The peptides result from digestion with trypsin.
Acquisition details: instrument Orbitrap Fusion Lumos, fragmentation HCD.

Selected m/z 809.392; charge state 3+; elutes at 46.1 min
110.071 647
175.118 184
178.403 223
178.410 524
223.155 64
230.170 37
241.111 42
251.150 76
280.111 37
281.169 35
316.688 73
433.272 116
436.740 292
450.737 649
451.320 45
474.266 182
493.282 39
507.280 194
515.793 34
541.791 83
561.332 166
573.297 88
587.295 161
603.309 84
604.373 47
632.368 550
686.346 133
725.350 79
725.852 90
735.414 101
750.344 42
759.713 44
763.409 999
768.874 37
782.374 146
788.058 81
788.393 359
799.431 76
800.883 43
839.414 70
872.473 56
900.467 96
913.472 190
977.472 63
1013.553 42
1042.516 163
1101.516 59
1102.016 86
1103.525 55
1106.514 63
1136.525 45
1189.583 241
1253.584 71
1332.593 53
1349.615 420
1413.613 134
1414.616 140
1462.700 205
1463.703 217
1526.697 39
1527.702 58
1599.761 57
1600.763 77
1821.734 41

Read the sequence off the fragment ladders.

Since the precursor at m/z 809.392 has charge 3+, its neutral mass is 2425.154 Da.

The y-ion series, read from the C-terminus, with a start of 19.018 (water plus a proton):
y1 175.118: +156.100 = R
y 474.266: +299.148 = a mass that would fit L/I + W
y 603.309: +129.043 = E
y 750.344: +147.035 = M(+15.99)
y 977.472: +227.128 = a mass that would fit A + R, or L/I + N, or Q + V
y 1106.514: +129.042 = E
y 1253.584: +147.070 = F
y 1413.613: +160.029 = C(+57.02)
y 1526.697: +113.084 = L/I
Last y ion to whole peptide (MH+): 899.46 = a gap (residues unknown)

Stepping through the b ions from the N-terminus, beginning from a proton (1.007):
b1 433.272: +432.265 = Q with the terminal +304.21
b2 561.332: +128.060 = Q
b3 632.368: +71.036 = A
b4 763.409: +131.041 = M
b5 900.467: +137.058 = H
b6 1013.553: +113.086 = L/I

What the steps support is (tmtpro)-QQAMHLC(cam)FE<gap 227.128>M(ox)E<gap 299.148>R; they leave the rest open. Each L may be isoleucine.

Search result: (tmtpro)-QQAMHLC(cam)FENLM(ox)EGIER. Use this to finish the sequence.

227.128: NL, 227.127 by calculation
299.148: GIE, 299.148 by calculation
Its calculated mass is 2425.151 Da, and the precursor gives 2425.154.

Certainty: confident, 99%
Fragment assignments:
- immonium H, 110.07
- y1, 175.12
- HL-CO internal, 223.16
- HL internal, 251.15
- b1, 433.27
- b5 2+, 450.74
- y4, 474.27
- b6 2+, 507.28
- b2, 561.33
- b7 2+, 587.30
- y5, 603.31
- a3, 604.37
- b3, 632.37
- y6-CH4SO, 686.35
- b9 2+, 725.35
- b9 2+ isotope, 725.85
- a4, 735.41
- y6, 750.34
- b4, 763.41
- b10 2+, 782.37
- precursor-CH4SO 3+, 788.06
- y7-CH4SO, 799.43
- a5, 872.47
- b5, 900.47
- y8-CH4SO, 913.47
- y8, 977.47
- b6, 1013.55
- y9-CH4SO, 1042.52
- y9, 1106.51
- y10-CH4SO, 1189.58
- y10, 1253.58
- y11-CH4SO, 1349.62
- y11, 1413.61
- y11 isotope, 1414.62
- y12-CH4SO, 1462.70
- y12-CH4SO isotope, 1463.70
- y12, 1526.70
- y12 isotope, 1527.70
- y13-CH4SO, 1599.76
- y13-CH4SO isotope, 1600.76